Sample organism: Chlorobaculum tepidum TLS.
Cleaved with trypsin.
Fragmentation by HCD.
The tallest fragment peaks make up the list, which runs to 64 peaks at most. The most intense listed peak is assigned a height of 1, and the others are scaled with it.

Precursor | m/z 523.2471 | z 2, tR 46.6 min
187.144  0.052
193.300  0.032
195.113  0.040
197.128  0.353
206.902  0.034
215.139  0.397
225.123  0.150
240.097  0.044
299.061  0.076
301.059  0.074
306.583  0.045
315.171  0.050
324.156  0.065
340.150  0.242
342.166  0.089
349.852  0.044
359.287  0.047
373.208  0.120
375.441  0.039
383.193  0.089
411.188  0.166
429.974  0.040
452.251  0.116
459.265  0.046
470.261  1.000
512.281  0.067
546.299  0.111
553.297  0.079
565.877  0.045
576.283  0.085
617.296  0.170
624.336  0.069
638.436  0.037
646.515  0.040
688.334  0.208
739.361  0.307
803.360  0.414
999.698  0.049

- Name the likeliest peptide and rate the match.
  1. ELDAM[Oxidation]PPEK: 99%

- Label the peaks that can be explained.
  int. PP = 195.11, a2 = 215.14, b2-H2O = 225.12, int. PPE = 324.16, b3-H2O = 340.15, y3 = 373.21, b4-H2O = 411.19, y4-H2O = 452.25, y4 = 470.26, y5-CH4SO = 553.30, y5 = 617.30, y6-CH4SO = 624.34, y6 = 688.33, y7-CH4SO = 739.36, y7 = 803.36